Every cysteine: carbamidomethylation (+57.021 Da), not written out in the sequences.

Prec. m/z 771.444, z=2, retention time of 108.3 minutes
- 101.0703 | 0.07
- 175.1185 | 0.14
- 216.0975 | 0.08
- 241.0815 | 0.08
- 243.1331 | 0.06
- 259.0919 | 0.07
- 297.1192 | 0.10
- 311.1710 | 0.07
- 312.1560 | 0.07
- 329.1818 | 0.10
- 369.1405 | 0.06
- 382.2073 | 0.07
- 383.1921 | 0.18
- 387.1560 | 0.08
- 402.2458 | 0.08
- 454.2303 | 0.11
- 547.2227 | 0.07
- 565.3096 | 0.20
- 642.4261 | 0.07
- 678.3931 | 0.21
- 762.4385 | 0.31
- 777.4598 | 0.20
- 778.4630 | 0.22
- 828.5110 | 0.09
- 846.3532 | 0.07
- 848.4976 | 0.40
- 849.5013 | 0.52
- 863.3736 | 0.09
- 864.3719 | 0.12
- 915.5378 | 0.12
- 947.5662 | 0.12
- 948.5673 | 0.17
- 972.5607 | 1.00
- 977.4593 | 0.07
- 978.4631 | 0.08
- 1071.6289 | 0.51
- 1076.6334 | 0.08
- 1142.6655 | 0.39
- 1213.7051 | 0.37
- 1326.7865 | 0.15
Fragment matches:
175.1185 y1 +R
642.4261 y6
828.5110 y7 +W
915.5378 y8 +S
972.5607 y9 +G
1071.6289 y10 +V
1142.6655 y11 +A
1213.7051 y12 +A
1326.7865 y13 +L
216.0975 b2 +QS
329.1818 b3 +L
311.1710 b3-H2O
312.1560 b3-NH3
382.2073 b4-H2O
383.1921 b4-NH3
454.2303 b5-NH3
101.0703 a1
762.4385 precursor-H2O^2+
Likeliest peptide: QSLAAVGSWAAVLLR
Estimated confidence: 0.99
Elemental formula: C70H116N20O19
Monoisotopic mass: 1540.8726 Da
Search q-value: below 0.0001
Neutral mass: 1540.873 Da
Residues whose order the peaks leave open: Q1-S2, A10-L14

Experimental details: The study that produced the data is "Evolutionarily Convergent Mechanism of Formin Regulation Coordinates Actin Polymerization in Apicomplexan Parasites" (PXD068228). Origin (species): Toxoplasma gondii ME49. Sample conditions: strain: ME49; extract: in-gel tryptic digest. Digestion: trypsin. Data acquired on Orbitrap Eclipse.